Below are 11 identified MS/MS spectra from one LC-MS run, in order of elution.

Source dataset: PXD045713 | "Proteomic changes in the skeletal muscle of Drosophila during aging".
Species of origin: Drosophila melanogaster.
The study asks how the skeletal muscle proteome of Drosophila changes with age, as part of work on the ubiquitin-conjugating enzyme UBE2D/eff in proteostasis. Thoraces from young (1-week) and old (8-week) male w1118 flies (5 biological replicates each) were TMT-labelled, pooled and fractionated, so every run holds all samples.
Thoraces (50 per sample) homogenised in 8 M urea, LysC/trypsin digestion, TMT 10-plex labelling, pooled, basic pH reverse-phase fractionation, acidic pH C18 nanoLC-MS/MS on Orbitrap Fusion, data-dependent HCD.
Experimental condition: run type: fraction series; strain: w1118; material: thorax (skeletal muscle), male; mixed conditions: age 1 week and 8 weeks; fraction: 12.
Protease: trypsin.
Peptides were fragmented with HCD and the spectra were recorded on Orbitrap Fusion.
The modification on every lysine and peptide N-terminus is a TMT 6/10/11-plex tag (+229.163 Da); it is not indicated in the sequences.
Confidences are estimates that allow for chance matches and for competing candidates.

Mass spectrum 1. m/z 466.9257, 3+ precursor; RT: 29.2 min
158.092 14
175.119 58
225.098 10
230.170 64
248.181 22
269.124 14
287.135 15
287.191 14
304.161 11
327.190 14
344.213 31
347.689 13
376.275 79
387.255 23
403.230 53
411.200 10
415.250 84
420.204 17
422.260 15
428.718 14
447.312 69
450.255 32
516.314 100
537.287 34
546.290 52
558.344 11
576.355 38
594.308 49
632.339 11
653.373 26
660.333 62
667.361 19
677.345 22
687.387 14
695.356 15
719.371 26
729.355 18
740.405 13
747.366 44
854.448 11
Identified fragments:
| m/z | ion |
|---|---|
| 376.275 | y1 |
| 447.312 | y2 |
| 576.355 | y3 |
| 403.230 | y5^2 |
| 287.191 | b1 |
| 450.255 | b2 |
| 537.287 | b3 |
| 594.308 | b4 |
| 695.356 | b5 |
| 558.344 | y3-H2O |
| 687.387 | y4-NH3 |
| 677.345 | b5-H2O |
| 422.260 | a2 |
| 667.361 | a5 |
| 269.124 | int GTQ-H2O |
| 287.135 | int GTQ |
| 230.170 | whole tag |
Rank 1: GYSGTQEAK
Probability correct: 0.99

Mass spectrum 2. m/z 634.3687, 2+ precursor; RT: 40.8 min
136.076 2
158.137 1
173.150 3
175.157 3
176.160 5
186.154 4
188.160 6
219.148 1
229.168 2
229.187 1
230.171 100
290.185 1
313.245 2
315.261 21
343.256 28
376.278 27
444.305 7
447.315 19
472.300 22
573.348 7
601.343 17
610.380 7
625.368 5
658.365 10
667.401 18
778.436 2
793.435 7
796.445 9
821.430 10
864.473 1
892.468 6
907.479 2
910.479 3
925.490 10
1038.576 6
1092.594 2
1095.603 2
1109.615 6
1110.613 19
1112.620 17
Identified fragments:
| m/z | ion |
|---|---|
| 376.278 | y1 |
| 447.315 | y2 |
| 610.380 | y3 |
| 667.401 | y4 |
| 796.445 | y5 |
| 925.490 | y6 |
| 343.256 | b1 |
| 472.300 | b2 |
| 601.343 | b3 |
| 658.365 | b4 |
| 821.430 | b5 |
| 892.468 | b6 |
| 778.436 | y5-H2O |
| 907.479 | y6-H2O |
| 315.261 | a1 |
| 444.305 | a2 |
| 573.348 | a3 |
| 793.435 | a5 |
| 864.473 | a6 |
| 625.368 | parent-H2O^2 |
| 136.076 | imm. Y |
| 230.171 | whole tag |
Rank 1: LEEGYAK
Probability correct: 0.99

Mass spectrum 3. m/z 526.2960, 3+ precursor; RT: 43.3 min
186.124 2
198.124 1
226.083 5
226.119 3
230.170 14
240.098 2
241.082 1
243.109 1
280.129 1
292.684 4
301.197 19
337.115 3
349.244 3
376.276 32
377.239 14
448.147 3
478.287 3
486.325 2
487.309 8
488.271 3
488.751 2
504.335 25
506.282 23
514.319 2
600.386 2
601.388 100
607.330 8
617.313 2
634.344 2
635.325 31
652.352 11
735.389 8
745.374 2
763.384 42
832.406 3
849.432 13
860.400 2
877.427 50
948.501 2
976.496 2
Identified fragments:
| m/z | ion |
|---|---|
| 376.276 | y1 |
| 504.335 | y2 |
| 601.388 | y3 |
| 301.197 | y3^2 |
| 377.239 | b1 |
| 506.282 | b2 |
| 635.325 | b3 |
| 763.384 | b4 |
| 877.427 | b5 |
| 976.496 | b6 |
| 486.325 | y2-H2O |
| 487.309 | y2-NH3 |
| 292.684 | y3-NH3^2 |
| 488.271 | b2-H2O |
| 617.313 | b3-H2O |
| 745.374 | b4-H2O |
| 860.400 | b5-NH3 |
| 349.244 | a1 |
| 478.287 | a2 |
| 607.330 | a3 |
| 735.389 | a4 |
| 849.432 | a5 |
| 948.501 | a6 |
| 198.124 | int PQ-CO |
| 226.119 | int PQ |
| 243.109 | int QN |
| 230.170 | whole tag |
Rank 1: FEEQNVPQK
Probability correct: 0.99

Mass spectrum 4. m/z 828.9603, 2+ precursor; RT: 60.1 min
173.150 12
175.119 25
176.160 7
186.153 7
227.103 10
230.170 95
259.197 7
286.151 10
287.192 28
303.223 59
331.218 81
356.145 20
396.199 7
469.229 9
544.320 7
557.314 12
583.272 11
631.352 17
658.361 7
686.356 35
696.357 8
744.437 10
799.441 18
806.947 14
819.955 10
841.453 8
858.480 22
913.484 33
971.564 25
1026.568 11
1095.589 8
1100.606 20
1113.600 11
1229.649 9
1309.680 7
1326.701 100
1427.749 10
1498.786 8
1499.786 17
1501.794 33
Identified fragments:
| m/z | ion |
|---|---|
| 175.119 | y1 |
| 544.320 | y4 |
| 631.352 | y5 |
| 744.437 | y6 |
| 858.480 | y7 |
| 971.564 | y8 |
| 1100.606 | y9 |
| 1229.649 | y10 |
| 1326.701 | y11 |
| 331.218 | b1 |
| 557.314 | b3 |
| 686.356 | b4 |
| 799.441 | b5 |
| 913.484 | b6 |
| 1026.568 | b7 |
| 1113.600 | b8 |
| 286.151 | y2-NH3 |
| 841.453 | y7-NH3 |
| 1309.680 | y11-NH3 |
| 1095.589 | b8-H2O |
| 303.223 | a1 |
| 658.361 | a4 |
| 819.955 | parent-H2O^2 |
| 227.103 | int PE |
| 356.145 | int PEE |
| 469.229 | int PEEI |
| 583.272 | int PEEIN |
| 696.357 | int PEEINI |
| 230.170 | whole tag |
Rank 1: TPEEINISLQQR
Probability correct: 0.99

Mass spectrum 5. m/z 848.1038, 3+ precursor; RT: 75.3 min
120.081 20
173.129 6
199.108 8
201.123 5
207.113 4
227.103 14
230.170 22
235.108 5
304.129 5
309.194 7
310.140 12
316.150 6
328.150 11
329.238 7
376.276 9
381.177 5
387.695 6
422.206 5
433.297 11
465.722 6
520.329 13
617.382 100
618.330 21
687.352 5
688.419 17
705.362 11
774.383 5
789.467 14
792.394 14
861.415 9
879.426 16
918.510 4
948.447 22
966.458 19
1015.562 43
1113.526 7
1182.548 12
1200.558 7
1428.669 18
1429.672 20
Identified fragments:
| m/z | ion |
|---|---|
| 376.276 | y1 |
| 433.297 | y2 |
| 520.329 | y3 |
| 617.382 | y4 |
| 309.194 | y4^2 |
| 688.419 | y5 |
| 789.467 | y6 |
| 918.510 | y7 |
| 1015.562 | y8 |
| 329.238 | b1 |
| 618.330 | b4 |
| 705.362 | b5 |
| 792.394 | b6 |
| 879.426 | b7 |
| 966.458 | b8 |
| 1113.526 | b9 |
| 1200.558 | b10 |
| 1428.669 | b12 |
| 687.352 | b5-H2O |
| 774.383 | b6-H2O |
| 861.415 | b7-H2O |
| 948.447 | b8-H2O |
| 1182.548 | b10-H2O |
| 173.129 | int SI-CO |
| 199.108 | int PE-CO |
| 201.123 | int SI |
| 207.113 | int SF-CO |
| 227.103 | int PE |
| 235.108 | int SF |
| 310.140 | int PET-H2O |
| 316.150 | int SID |
| 328.150 | int PET |
| 120.081 | imm. F |
| 230.170 | whole tag |
| 1429.672 | b12 iso1 |
Rank 1: VSSDSSSSFSIDVPETAPSGK
Probability correct: 0.99

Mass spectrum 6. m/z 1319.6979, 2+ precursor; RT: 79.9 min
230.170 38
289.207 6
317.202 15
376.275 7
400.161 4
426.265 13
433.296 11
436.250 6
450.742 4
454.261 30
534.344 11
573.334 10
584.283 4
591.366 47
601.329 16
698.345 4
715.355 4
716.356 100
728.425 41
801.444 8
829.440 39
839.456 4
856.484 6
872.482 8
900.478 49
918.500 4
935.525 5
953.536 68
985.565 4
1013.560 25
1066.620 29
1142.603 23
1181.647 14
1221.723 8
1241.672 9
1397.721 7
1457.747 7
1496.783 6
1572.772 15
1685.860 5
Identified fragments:
| m/z | ion |
|---|---|
| 376.275 | y1 |
| 433.296 | y2 |
| 534.344 | y3 |
| 591.366 | y4 |
| 728.425 | y5 |
| 856.484 | y6 |
| 953.536 | y7 |
| 1066.620 | y8 |
| 1181.647 | y9 |
| 1397.721 | y11 |
| 1496.783 | y12 |
| 317.202 | b1 |
| 454.261 | b2 |
| 601.329 | b3 |
| 716.356 | b4 |
| 829.440 | b5 |
| 900.478 | b6 |
| 1013.560 | b7 |
| 1142.603 | b8 |
| 1241.672 | b9 |
| 1457.747 | b11 |
| 1572.772 | b12 |
| 1685.860 | b13 |
| 839.456 | y6-NH3 |
| 935.525 | y7-H2O |
| 436.250 | b2-H2O |
| 698.345 | b4-H2O |
| 289.207 | a1 |
| 426.265 | a2 |
| 573.334 | a3 |
| 801.444 | a5 |
| 872.482 | a6 |
| 985.565 | a7 |
| 400.161 | int HFD |
| 230.170 | whole tag |
Rank 1: SHFDLAIEVTDDLPQHGTGK
Probability correct: 0.99

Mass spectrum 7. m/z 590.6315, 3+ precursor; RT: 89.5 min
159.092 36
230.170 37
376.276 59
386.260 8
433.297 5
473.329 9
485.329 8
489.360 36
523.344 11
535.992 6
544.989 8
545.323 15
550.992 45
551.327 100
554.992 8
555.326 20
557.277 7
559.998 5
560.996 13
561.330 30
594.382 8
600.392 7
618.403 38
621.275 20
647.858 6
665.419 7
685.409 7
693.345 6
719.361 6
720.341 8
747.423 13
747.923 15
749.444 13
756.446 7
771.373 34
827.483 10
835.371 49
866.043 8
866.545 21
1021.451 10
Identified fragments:
| m/z | ion |
|---|---|
| 376.276 | y1 |
| 489.360 | y2 |
| 618.403 | y3 |
| 749.444 | y4 |
| 621.275 | b3 |
| 720.341 | b4 |
| 835.371 | b5 |
| 1021.451 | b6 |
| 600.392 | y3-H2O |
| 557.277 | b3-CH4SO |
| 771.373 | b5-CH4SO |
| 159.092 | imm. W |
| 230.170 | whole tag |
Rank 1: DM(+15.99)EVDWMELK
Probability correct: 0.99

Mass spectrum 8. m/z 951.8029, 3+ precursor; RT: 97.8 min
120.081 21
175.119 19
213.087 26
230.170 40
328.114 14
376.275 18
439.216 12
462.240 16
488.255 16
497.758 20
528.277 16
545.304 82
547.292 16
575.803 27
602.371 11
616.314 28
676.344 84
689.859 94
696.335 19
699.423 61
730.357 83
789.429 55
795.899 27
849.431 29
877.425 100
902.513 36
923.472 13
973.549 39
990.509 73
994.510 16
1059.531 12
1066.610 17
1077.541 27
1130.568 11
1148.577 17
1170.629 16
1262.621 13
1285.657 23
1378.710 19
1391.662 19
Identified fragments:
| m/z | ion |
|---|---|
| 175.119 | y1 |
| 545.304 | y5 |
| 676.344 | y6 |
| 789.429 | y7 |
| 902.513 | y8 |
| 973.549 | y9 |
| 488.255 | b2 |
| 616.314 | b3 |
| 730.357 | b4 |
| 877.425 | b5 |
| 990.509 | b6 |
| 1077.541 | b7 |
| 1148.577 | b8 |
| 1262.621 | b9 |
| 1391.662 | b10 |
| 528.277 | y5-NH3 |
| 1170.629 | y11-CH4SO |
| 1285.657 | y12-CH4SO |
| 1059.531 | b7-H2O |
| 1130.568 | b8-H2O |
| 849.431 | a5 |
| 120.081 | imm. F |
| 230.170 | whole tag |
Rank 1: EEQNFISANEIDNM(+15.99)ALIMPTATR
Probability correct: 0.99

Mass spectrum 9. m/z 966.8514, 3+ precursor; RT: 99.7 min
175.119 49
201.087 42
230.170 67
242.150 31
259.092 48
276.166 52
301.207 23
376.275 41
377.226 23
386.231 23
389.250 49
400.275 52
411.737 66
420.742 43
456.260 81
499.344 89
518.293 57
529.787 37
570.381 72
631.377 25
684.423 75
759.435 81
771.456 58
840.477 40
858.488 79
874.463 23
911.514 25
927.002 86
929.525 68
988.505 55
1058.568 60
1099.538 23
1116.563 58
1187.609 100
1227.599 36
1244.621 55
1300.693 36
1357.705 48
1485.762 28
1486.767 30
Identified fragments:
| m/z | ion |
|---|---|
| 175.119 | y1 |
| 276.166 | y2 |
| 389.250 | y3 |
| 518.293 | y4 |
| 631.377 | y5 |
| 759.435 | y6 |
| 874.463 | y7 |
| 988.505 | y8 |
| 1116.563 | y9 |
| 1244.621 | y10 |
| 1357.705 | y11 |
| 1485.762 | y12 |
| 301.207 | b1 |
| 400.275 | b2 |
| 499.344 | b3 |
| 570.381 | b4 |
| 684.423 | b5 |
| 771.456 | b6 |
| 858.488 | b7 |
| 929.525 | b8 |
| 1058.568 | b9 |
| 1187.609 | b10 |
| 1300.693 | b11 |
| 1099.538 | y9-NH3 |
| 1227.599 | y10-NH3 |
| 840.477 | b7-H2O |
| 911.514 | b8-H2O |
| 201.087 | int AE |
| 242.150 | int LQ |
| 259.092 | int EE |
| 230.170 | whole tag |
| 1486.767 | y12 iso1 |
Rank 1: AVVANSSAEELLQLQQNDQIEITR
Probability correct: 0.99

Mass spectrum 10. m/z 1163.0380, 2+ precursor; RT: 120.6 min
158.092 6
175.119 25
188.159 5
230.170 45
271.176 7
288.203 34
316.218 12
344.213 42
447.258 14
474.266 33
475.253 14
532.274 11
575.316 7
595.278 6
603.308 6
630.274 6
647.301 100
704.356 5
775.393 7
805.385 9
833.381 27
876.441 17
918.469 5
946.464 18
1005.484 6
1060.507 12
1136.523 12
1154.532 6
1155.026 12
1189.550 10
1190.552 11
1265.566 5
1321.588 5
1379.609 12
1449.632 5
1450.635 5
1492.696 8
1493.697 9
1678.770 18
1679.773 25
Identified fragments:
| m/z | ion |
|---|---|
| 175.119 | y1 |
| 288.203 | y2 |
| 474.266 | y4 |
| 603.308 | y5 |
| 704.356 | y6 |
| 775.393 | y7 |
| 876.441 | y8 |
| 1005.484 | y9 |
| 1136.523 | y10 |
| 1265.566 | y11 |
| 1379.609 | y12 |
| 1492.696 | y13 |
| 1678.770 | y14 |
| 344.213 | b1 |
| 475.253 | b2 |
| 532.274 | b3 |
| 647.301 | b4 |
| 833.381 | b5 |
| 946.464 | b6 |
| 1060.507 | b7 |
| 1189.550 | b8 |
| 1449.632 | b10 |
| 158.092 | y1-NH3 |
| 271.176 | y2-NH3 |
| 630.274 | b4-NH3 |
| 316.218 | a1 |
| 447.258 | a2 |
| 805.385 | a5 |
| 918.469 | a6 |
| 1154.532 | parent-NH3^2 |
| 230.170 | whole tag |
| 1155.026 | parent-NH3^2 iso1 |
| 1190.552 | b8 iso1 |
| 1450.635 | b10 iso1 |
| 1493.697 | y13 iso1 |
| 1679.773 | y14 iso1 |
Rank 1: NMGDWLNEMETATEGELR
Probability correct: 0.99

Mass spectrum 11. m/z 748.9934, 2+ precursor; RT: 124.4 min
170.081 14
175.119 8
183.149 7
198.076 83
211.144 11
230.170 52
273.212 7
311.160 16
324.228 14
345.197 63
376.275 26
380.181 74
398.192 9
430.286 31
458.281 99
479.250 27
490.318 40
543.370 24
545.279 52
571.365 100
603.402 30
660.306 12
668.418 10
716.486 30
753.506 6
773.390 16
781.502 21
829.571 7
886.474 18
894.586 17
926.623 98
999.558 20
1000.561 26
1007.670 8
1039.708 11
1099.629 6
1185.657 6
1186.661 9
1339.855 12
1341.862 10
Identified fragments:
| m/z | ion |
|---|---|
| 376.275 | y1 |
| 490.318 | y2 |
| 603.402 | y3 |
| 716.486 | y4 |
| 829.571 | y5 |
| 926.623 | y6 |
| 1039.708 | y7 |
| 345.197 | b1 |
| 458.281 | b2 |
| 571.365 | b3 |
| 668.418 | b4 |
| 781.502 | b5 |
| 894.586 | b6 |
| 1007.670 | b7 |
| 430.286 | a2 |
| 543.370 | a3 |
| 753.506 | a5 |
| 183.149 | int LP-CO |
| 211.144 | int LP |
| 324.228 | int LLP |
| 230.170 | whole tag |
Rank 1: DLLPILINK
Probability correct: 0.99